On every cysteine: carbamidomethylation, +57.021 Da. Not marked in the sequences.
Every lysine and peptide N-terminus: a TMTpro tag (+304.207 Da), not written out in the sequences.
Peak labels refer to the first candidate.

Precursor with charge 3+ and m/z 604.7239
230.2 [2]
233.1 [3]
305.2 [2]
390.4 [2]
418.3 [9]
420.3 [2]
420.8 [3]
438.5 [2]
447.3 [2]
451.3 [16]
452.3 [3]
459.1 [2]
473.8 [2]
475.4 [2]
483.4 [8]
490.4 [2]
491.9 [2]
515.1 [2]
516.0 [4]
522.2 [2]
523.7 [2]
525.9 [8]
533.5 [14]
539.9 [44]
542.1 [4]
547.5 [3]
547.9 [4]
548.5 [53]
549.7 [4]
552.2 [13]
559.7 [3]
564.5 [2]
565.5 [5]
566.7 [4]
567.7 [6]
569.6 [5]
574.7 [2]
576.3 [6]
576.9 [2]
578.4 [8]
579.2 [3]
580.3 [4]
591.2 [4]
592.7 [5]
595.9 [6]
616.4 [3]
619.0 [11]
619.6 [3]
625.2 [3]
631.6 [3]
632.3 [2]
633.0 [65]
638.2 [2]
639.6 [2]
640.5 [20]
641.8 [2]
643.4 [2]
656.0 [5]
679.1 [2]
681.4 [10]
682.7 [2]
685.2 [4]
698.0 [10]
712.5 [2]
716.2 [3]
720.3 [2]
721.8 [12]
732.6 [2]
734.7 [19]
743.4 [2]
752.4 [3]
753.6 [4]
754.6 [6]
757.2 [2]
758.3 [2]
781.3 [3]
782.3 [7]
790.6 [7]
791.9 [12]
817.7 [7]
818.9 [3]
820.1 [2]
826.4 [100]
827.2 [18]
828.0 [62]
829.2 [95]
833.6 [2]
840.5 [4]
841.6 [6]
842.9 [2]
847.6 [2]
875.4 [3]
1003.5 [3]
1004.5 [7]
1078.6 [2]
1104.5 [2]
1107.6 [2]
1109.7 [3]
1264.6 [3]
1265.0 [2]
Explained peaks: a1 390.4, b1 418.3, y1 451.3, y1 iso1 452.3, b3 2+ 483.4, b2 533.5, b4 2+ 539.9, y2 548.5, y2 iso1 549.7, b5 2+ 633.0, y5 2+ 640.5, b6 2+ 681.4, y6 2+ 698.0, y3 734.7, y4 847.6, b5 1265.0
Top hit: IDKIWPK
Conf.: 50%
Next best: LDKIWPK (50%)
The I/L forms fit the peaks equally well.
Observed mass: 1811.150 Da

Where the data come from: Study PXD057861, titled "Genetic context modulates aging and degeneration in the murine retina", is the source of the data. Source organism: Mus musculus. Experimental condition: material: retina; mixed conditions: nine mouse strains at 4, 12 and 18 months, both sexes, plus pooled carrier channel. Protease used: trypsin. MS instrument: Orbitrap Eclipse | fragmentation: CID. Expect fragment mass errors of up to 0.5 m/z.